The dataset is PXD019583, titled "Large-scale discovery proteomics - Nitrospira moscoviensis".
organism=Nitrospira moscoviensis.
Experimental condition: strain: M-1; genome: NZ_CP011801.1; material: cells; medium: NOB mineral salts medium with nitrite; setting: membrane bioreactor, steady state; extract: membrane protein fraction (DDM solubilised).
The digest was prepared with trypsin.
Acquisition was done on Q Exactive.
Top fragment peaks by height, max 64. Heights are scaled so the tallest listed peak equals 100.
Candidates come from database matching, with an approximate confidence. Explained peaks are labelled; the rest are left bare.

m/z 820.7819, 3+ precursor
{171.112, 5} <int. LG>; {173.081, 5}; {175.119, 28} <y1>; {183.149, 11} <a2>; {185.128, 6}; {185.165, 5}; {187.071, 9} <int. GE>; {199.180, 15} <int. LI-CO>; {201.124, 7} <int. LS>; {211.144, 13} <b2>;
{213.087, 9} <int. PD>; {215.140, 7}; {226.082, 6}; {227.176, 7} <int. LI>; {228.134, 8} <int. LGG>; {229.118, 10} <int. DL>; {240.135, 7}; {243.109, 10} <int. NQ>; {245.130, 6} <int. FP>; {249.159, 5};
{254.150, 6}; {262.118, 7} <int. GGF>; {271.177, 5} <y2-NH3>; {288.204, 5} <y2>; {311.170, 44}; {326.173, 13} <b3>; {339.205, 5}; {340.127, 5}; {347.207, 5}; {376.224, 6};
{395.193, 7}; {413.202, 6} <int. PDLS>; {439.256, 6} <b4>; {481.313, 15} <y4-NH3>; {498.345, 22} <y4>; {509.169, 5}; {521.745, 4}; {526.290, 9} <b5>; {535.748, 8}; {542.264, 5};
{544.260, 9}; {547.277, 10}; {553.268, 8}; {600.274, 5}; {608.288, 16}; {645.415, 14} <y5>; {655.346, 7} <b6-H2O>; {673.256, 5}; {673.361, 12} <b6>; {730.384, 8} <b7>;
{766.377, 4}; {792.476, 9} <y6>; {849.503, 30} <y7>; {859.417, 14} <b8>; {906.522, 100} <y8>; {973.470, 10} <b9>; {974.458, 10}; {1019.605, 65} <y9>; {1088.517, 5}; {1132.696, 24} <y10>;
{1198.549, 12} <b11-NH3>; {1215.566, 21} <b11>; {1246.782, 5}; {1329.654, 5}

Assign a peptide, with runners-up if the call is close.
IPDLSFGENNQLILGGFFPLLR (prob. 99%)